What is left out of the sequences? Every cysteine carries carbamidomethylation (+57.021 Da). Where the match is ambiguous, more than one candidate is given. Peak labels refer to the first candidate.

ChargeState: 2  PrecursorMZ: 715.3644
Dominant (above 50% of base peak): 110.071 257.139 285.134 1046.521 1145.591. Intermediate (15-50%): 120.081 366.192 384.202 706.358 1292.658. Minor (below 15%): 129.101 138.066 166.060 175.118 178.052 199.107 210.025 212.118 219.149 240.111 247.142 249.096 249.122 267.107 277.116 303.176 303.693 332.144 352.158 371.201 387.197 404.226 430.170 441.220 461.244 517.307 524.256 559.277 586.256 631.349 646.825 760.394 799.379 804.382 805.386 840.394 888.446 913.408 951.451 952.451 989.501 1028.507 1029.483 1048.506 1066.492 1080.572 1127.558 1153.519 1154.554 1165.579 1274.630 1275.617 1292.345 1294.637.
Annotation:
175.118	y1
303.176	y3
404.226	y4
517.307	y5
631.349	y6
760.394	y7
888.446	y8
989.501	y9
1046.521	y10
1145.591	y11
1292.658	y12
646.825	y12++
285.134	b2
384.202	b3
441.220	b4
799.379	b7
913.408	b8
1127.558	b10
387.197	y4-NH3
1028.507	y10-H2O
1029.483	y10-NH3
1274.630	y12-H2O
1275.617	y12-NH3
366.192	b3-H2O
524.256	b5-H2O
257.139	a2
706.358	precursor-H2O++
219.149	internal FV-CO
247.142	internal FV
110.071	imm H
120.081	imm F
Sequence: HFVGTQENITGAR (confidence 99%)
Modified residues: none
Monoisotopic mass: 1428.7110 Da
Mass error: +2.3 ppm
Matched intensity: 84%
Backbone bonds with an ion: 11 of 12
Protein: Uricase (RAM_09770, A0A9R0NTN8)
Protein positions: 86-98
Residues the ladder does not order: G11-A12

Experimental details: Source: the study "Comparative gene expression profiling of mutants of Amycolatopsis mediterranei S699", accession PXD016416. The sample under study is from Amycolatopsis mediterranei S699. Cells lysed in SDS/DTT buffer with heat-freeze cycles and bead beating, acetone/TCA precipitation, trypsin digestion (in-solution or in-gel), nanoLC C18 reversed-phase with data-dependent MS/MS on an Orbitrap. The digesting enzyme was trypsin. Measurements were performed with Q Exactive as the instrument.